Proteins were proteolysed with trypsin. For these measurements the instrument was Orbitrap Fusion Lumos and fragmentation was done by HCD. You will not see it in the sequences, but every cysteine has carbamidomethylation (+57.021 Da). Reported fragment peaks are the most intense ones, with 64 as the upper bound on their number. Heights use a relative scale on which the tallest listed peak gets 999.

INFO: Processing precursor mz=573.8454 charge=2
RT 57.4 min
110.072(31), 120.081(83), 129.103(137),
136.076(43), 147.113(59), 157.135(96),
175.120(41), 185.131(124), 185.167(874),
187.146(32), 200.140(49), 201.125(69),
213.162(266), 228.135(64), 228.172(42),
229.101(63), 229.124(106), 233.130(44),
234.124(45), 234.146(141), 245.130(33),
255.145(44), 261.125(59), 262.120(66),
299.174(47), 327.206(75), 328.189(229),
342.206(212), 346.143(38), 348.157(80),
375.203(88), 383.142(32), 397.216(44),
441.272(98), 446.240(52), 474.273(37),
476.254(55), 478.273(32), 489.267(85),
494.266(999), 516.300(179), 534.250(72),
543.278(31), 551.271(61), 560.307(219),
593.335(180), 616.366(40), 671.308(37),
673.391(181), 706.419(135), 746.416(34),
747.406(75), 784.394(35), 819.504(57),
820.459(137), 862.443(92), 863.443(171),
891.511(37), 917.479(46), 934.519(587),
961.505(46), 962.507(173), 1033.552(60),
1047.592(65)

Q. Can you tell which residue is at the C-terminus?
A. It is lysine (K).

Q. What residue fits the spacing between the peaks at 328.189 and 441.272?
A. The residue mass of leucine or isoleucine (L/I) is 113.084, which matches the gap of 113.083.

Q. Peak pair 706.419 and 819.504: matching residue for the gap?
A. A residue mass of 113.084, that of leucine or isoleucine (L/I), matches the observed gap of 113.085.

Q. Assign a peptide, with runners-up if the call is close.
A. VIDLLVPYSK
Confidence: 0.99

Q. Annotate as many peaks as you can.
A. 147.113 -> y1, 234.146 -> y2, 397.216 -> y3, 494.266 -> y4, 593.335 -> y5, 706.419 -> y6, 819.504 -> y7, 934.519 -> y8, 213.162 -> b2, 328.189 -> b3, 441.272 -> b4, 129.103 -> y1-H2O, 476.254 -> y4-H2O, 185.167 -> a2, 233.130 -> int(PY-CO), 261.125 -> int(PY), 342.206 -> int(IDL), 348.157 -> int(PYS), 136.076 -> Y immonium